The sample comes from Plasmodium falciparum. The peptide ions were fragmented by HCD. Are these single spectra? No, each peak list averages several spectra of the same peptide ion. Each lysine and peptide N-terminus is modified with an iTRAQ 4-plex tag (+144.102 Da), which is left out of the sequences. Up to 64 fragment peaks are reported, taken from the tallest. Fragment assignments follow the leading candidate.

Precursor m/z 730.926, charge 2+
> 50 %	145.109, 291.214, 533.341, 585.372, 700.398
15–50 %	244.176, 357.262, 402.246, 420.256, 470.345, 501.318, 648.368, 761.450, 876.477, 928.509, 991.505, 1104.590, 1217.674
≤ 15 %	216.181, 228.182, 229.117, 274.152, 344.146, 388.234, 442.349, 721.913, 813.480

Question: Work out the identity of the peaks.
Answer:
  145.109 intact tag
  216.181 a1
  229.117 int LD
  244.176 b1
  291.214 y1
  344.146 int LDD
  357.262 b2
  402.246 y2-H2O
  420.256 y2
  442.349 a3
  470.345 b3
  533.341 y3
  585.372 b4
  648.368 y4
  700.398 b5
  721.913 p-H2O++
  761.450 y5
  813.480 b6
  876.477 y6
  928.509 b7
  991.505 y7
  1104.590 y8
  1217.674 y9

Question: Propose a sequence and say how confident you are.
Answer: VLLDDIDIEK
Match probability: 99%

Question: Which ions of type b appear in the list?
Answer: b1, b2, b3, b4, b5, b6 and b7.

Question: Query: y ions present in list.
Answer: y1, y2, y3, y4, y5, y6, y7, y8 and y9.

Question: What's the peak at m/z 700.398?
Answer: What appears at m/z 700.398 is b5, namely the first 5 residues (VLLDD), charge 1+.